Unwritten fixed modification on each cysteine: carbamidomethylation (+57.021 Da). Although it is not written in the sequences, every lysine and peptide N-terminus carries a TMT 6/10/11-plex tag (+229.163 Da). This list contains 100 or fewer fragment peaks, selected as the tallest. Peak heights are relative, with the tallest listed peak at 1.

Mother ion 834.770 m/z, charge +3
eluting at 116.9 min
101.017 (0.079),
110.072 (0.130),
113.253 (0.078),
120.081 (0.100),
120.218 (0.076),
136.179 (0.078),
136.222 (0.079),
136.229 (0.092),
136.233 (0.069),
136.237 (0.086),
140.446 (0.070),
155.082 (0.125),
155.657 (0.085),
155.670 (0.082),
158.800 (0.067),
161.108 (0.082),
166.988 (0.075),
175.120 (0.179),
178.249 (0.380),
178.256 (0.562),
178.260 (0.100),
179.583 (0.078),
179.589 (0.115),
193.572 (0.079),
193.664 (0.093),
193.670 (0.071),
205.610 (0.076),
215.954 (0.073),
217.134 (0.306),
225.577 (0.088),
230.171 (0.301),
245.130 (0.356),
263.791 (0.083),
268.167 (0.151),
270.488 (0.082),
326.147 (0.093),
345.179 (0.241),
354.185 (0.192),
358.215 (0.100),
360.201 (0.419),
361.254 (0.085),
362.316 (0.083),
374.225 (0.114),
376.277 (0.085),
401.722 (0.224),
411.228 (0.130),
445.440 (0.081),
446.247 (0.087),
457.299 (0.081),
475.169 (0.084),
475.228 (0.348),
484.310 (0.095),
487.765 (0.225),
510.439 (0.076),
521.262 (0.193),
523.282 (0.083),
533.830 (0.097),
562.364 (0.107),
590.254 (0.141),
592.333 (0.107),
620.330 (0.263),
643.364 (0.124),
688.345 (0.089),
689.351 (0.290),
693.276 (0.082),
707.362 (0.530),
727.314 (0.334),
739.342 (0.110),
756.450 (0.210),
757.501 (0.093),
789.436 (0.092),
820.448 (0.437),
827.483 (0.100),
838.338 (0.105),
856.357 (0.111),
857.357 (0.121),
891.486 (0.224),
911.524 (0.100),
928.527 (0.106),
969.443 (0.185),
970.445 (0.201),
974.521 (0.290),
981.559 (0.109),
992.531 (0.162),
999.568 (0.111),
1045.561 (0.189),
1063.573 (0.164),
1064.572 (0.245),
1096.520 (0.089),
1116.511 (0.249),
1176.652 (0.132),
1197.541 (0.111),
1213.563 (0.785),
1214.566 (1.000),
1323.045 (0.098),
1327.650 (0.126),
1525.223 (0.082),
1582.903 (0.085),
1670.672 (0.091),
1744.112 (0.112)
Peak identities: y1 +R at 175.120, y3 +AN at 360.201, y4 +D at 475.228, y5 +D at 590.254, y6 +H at 727.314, y7 +E at 856.357, y8 +L at 969.443, y9 +F at 1116.511, y10 +P at 1213.563, b2 +QM[+31.9898] at 521.262, b3 +V at 620.330, b4 +S at 707.362, b5 +I at 820.448, b6 +A at 891.486, b7 +T at 992.531, b8 +A at 1063.573, b9 +L at 1176.652, b4-H2O at 689.351, b7-H2O at 974.521, b8-H2O at 1045.561, a3 at 592.333, internal-IPF at 358.215, internal-PFLEHD at 739.342, immonium H at 110.072, immonium F at 120.081, whole tag at 230.171, y7 13C at 857.357, y8 13C at 970.445, y10 13C at 1214.566
Sequences that fit:
* QM[+31.9898]VSIATALIPFLEHDDANR, probability 0.90
Theoretical neutral mass: 2501.2787 Da; Bonds covered: 17 of 19; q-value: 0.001; Source protein: DNA-directed RNA polymerase subunit beta (rpoB, B8G1V8); Location: 527-546; Organism: Desulfitobacterium hafniense; Order taken from the database: Q1-M2, A18-N19

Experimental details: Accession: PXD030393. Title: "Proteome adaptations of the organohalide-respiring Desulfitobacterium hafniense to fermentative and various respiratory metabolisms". Taxonomy: Desulfitobacterium hafniense DCB-2. Conditions of this sample: strain: DCB-2; material: cells; extract: OFF-Gel peptide fraction; fraction: 02. The protein sample was treated with trypsin for digestion. Precursors were fragmented using HCD; instrument: Orbitrap Fusion Lumos.